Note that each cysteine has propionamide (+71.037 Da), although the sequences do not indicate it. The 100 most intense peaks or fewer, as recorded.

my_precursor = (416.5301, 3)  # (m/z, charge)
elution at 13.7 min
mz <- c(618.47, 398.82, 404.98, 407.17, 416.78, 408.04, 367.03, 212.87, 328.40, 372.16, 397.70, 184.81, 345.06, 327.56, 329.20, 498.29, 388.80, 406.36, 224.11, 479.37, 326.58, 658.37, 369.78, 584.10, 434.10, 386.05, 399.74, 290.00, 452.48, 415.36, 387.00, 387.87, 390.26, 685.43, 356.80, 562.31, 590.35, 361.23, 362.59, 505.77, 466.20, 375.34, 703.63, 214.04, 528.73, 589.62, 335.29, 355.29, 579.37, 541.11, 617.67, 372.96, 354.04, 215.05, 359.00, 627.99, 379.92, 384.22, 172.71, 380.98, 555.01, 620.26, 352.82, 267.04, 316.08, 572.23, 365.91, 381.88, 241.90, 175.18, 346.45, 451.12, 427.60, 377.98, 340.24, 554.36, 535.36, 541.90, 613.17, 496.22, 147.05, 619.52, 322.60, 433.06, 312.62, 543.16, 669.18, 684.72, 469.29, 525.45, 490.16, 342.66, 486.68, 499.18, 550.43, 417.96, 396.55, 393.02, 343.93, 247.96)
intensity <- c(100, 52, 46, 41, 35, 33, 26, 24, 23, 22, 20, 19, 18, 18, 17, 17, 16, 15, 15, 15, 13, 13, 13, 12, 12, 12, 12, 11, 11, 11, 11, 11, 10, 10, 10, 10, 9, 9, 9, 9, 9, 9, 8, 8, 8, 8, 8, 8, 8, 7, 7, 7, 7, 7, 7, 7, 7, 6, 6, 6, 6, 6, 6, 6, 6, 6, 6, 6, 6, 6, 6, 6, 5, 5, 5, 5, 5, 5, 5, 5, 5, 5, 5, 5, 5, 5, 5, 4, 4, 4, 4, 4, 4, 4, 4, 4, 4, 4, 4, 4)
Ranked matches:
1. VRIEGNCDDR (firm, 98%)
Modified residues: only the fixed ones | Molecular formula: C48H82N18O19S | Mass error: -3.2 ppm | Bonds covered: 5 of 9 | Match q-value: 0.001 | Species: Desulfovibrio falkowii | Measured neutral mass: 1246.568 Da | Order taken from the database: V1-E4, G5-N6
Fragment matches:
- y1, 175.18
- y2, 290.00
- b6^2+, 335.29
- y3, 404.98
- b4, 498.29
- b4 isotope, 499.18

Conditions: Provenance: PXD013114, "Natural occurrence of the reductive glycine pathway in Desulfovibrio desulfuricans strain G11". The sample material stems from Desulfovibrio falkowii. Experimental condition: strain: G11 (DSM 7057); material: cells; medium: heterotrophic (acetate/H2/CO2/sulphate); time: late exponential phase. The sample was digested using trypsin. MS2 spectra: CID, acquired on LTQ Orbitrap. Fragment tolerance: 0.5 m/z.